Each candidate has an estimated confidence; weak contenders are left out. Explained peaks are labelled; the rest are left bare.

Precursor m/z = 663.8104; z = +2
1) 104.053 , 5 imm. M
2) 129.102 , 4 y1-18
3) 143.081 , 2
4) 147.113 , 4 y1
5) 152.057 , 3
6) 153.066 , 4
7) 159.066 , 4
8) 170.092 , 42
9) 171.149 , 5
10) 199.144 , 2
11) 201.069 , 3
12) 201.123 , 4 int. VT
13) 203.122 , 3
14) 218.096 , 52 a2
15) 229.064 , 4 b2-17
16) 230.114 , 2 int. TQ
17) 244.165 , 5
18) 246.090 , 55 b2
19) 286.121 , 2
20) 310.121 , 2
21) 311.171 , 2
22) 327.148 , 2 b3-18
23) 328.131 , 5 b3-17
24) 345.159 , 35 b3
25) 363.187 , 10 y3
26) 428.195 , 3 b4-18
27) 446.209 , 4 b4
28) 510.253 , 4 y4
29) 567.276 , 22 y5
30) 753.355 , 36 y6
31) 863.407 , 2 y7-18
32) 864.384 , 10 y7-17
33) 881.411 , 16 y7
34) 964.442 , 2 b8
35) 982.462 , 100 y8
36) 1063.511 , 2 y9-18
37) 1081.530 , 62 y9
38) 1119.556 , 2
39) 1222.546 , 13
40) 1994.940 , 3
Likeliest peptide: NMVTQWGFSEK - 0.99
Mass error: -0.9 ppm
Explained intensity: 82%
Backbone bonds with an ion: 8 of 10
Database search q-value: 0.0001
Observed mass: 1325.606 Da
Residues whose order the peaks leave open: N1-M2, S9-E10

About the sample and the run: Sample: Escherichia coli. Recorded for this sample: strain: chi1488 (minicell-producing); material: minicells (cell poles); extract: anti-GFP pull-down of MS2-GFP-bound RNA, on-bead tryptic digest. Digestion protease: trypsin. Spectrometer: Q Exactive Plus. These are deconvoluted peaks, so an ion of higher charge, the precursor included, can appear at its 1+ m/z.